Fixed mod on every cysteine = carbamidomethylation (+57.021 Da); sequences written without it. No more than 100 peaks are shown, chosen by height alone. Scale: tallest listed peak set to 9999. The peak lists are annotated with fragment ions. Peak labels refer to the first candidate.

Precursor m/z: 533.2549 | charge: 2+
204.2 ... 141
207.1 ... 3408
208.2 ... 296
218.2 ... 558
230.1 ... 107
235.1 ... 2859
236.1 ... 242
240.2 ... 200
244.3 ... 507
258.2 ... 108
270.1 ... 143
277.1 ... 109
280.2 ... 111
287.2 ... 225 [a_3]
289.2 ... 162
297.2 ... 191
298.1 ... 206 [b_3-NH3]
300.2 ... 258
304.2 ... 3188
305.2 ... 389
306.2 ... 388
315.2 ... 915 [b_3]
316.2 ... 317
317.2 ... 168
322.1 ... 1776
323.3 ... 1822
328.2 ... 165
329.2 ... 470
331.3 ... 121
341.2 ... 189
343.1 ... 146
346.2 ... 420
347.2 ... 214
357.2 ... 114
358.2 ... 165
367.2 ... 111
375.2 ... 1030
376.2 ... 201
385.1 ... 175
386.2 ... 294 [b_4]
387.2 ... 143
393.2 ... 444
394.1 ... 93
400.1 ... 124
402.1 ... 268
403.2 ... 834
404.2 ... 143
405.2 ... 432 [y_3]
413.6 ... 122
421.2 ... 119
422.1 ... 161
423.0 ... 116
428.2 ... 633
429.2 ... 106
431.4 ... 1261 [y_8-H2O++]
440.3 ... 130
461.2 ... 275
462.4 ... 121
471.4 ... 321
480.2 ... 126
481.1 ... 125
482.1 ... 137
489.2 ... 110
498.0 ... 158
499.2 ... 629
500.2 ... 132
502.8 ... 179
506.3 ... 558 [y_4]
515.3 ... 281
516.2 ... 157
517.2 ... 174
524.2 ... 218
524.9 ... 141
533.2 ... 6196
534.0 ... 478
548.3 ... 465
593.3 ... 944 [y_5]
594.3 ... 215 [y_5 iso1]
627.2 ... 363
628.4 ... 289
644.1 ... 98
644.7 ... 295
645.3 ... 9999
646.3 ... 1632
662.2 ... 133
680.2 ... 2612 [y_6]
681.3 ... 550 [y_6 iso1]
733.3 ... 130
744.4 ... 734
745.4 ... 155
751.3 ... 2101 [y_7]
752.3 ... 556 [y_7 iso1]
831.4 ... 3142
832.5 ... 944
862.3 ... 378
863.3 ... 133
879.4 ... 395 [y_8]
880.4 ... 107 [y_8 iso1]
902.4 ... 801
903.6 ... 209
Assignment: ADQASSTVMR [99%]
Calculated monoisotopic mass: 1064.4921 Da | Error: +3.0 ppm | Share of listed intensity explained: 17% | Bonds covered: 6 of 9 | Residues whose order the peaks leave open: A1-D2, V8-R10

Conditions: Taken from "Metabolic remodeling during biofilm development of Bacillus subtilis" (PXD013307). Sample from Bacillus subtilis subsp. subtilis NCIB 3610 = ATCC 6051 = DSM 10. Experimental condition: strain: NCIB 3610; material: pellicle biofilm cells; time: 28 h. The digestion used trypsin. The method of fragmentation was HCD. Fragment m/z values are accurate only to about 0.5.